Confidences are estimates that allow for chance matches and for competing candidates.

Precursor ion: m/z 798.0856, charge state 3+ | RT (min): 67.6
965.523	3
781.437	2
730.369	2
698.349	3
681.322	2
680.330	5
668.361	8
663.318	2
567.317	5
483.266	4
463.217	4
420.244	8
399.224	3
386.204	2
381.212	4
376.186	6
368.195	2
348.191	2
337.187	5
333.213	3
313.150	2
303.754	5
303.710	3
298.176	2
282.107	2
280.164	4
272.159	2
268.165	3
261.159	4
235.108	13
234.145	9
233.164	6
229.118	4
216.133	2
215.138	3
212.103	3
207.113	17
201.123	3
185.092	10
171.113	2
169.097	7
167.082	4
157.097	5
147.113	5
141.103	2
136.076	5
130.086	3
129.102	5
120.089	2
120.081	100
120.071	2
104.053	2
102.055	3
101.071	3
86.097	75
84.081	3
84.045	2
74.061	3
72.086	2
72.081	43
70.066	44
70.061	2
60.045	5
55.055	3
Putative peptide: LGTGGPNTPAVSFLDPSLTFSVSK
Confidence: near certain
Next best: none in contention
Modifications: none
Mass error: +1.2 ppm
Share of listed intensity explained: 90%
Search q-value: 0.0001
From protein: Fe-dependent ADH family (YqdH) (R53137_KAKDMLNK_00063, A0ABN9YI42)
Protein positions: 162-185
Fragment annotation:
965.523	3 "b11"
781.437	2 "y7"
730.369	2 "n/a"
698.349	3 "b8"
681.322	2 "b8-NH3"
680.330	5 "b8-H2O"
668.361	8 "y6"
663.318	2 "n/a"
567.317	5 "y5"
483.266	4 "y9++"
463.217	4 "int. SFLD"
420.244	8 "y4"
399.224	3 "int. PSLT"
386.204	2 "b5"
381.212	4 "n/a"
376.186	6 "int. FLD"
368.195	2 "b5-H2O"
348.191	2 "int. SFL"
337.187	5 "n/a"
333.213	3 "y3"
313.150	2 "int. PNT"
303.754	5 "n/a"
303.710	3 "n/a"
298.176	2 "int. PSL"
282.107	2 "n/a"
280.164	4 "int. PSL-H2O"
272.159	2 "b3"
268.165	3 "int. PAV"
261.159	4 "int. FL"
235.108	13 "int. SF"
234.145	9 "y2"
233.164	6 "int. FL-CO"
229.118	4 "int. LD"
216.133	2 "y2-H2O"
215.138	3 "int. LT"
212.103	3 "int. PN"
207.113	17 "int. SF-CO"
201.123	3 "int. SL"
185.092	10 "int. PS"
171.113	2 "b2"
169.097	7 "int. PA"
167.082	4 "int. PS-H2O"
157.097	5 "int. PS-CO"
147.113	5 "y1"
141.103	2 "int. PA-CO"
136.076	5 "n/a"
130.086	3 "y1-NH3"
129.102	5 "y1-H2O"
120.089	2 "n/a"
120.081	100 "immonium F"
120.071	2 "n/a"
104.053	2 "n/a"
102.055	3 "n/a"
101.071	3 "n/a"
86.097	75 "immonium L/I"
84.081	3 "immonium K-NH3"
84.045	2 "n/a"
74.061	3 "y1++"
72.086	2 "n/a"
72.081	43 "immonium V"
70.066	44 "immonium P"
70.061	2 "n/a"
60.045	5 "immonium S"
55.055	3 "n/a"

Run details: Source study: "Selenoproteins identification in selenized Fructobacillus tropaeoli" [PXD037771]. The analysed material came from Fructobacillus tropaeoli. Experimental condition: strain: CRL 2034; material: cell-free extract; medium: MRSf; time: 24 h growth; extract: size-exclusion chromatography selenium peak fraction, trypsin digest. The protease used was trypsin. The mass spectrometer used was Q Exactive HF, with HCD as the fragmentation method.